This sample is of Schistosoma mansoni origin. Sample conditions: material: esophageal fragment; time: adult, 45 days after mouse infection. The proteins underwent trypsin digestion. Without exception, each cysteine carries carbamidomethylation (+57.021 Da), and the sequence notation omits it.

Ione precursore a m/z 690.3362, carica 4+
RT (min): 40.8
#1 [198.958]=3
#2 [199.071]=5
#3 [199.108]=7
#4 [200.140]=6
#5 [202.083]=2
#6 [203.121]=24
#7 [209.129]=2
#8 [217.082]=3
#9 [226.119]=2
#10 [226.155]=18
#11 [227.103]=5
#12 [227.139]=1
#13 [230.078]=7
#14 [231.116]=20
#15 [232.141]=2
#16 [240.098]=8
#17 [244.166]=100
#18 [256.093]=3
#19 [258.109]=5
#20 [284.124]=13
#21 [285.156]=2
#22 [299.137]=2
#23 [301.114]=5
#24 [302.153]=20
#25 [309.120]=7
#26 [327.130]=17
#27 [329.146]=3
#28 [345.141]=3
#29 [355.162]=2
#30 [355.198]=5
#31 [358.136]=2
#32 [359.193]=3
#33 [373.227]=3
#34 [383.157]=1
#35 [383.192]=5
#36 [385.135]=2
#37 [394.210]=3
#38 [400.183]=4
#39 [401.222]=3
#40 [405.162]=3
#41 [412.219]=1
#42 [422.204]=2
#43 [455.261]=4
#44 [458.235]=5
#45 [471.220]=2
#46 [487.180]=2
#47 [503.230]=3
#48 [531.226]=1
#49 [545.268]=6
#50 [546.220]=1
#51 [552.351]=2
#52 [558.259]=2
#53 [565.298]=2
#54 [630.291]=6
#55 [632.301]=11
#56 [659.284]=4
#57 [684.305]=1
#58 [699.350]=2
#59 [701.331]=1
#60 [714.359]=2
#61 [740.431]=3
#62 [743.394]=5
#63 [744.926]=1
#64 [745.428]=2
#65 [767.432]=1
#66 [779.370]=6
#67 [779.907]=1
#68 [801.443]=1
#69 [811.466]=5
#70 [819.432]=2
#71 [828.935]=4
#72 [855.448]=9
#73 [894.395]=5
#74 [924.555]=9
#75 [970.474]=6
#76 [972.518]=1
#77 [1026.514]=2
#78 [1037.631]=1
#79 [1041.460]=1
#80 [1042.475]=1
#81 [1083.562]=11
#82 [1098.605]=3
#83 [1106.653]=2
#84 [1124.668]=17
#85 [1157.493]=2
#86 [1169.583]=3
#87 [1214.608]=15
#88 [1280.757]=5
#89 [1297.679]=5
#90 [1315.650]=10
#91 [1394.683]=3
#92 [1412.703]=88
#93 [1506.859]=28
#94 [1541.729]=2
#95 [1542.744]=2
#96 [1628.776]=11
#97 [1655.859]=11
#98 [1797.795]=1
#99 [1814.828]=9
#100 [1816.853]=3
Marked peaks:
- y2, 244.166
- y3, 359.193
- y9, 1098.605
- y13^2, 779.907
- y14, 1655.859
- b2, 231.116
- b3, 302.153
- b4, 401.222
- b6, 630.291
- b7, 701.331
- y2-H2O, 226.155
- y2-NH3, 227.139
- y14-H2O^2, 819.432
- b7-NH3, 684.305
- a2, 203.121
- a4, 373.227
- internal-AGE-H2O, 240.098
- internal-AGE, 258.109
- internal-AVN, 285.156
- internal-NDA, 301.114
- internal-VND, 329.146
- internal-AGES, 345.141
- internal-NDAG, 358.136
- internal-AVND, 400.183
- internal-CVKD, 503.230
- internal-PTMID, 558.259
- internal-PVCVKD, 699.350
- internal-PTMIDR, 714.359
Assignment: VMAVNDAGESEPTMIDRPVCVKDPK, 90%
PTMs: only the fixed ones
Formula: C115H192N32O40S3
Monoisotopic mass: 2757.3136 Da
Error: +0.8 ppm
Explained intensity: 37%
Measured neutral mass: 2757.316 Da
Stretches of unproven order: V1-M2, N5-D6, G8-E11, T13-D16, R17-K22, P24-K25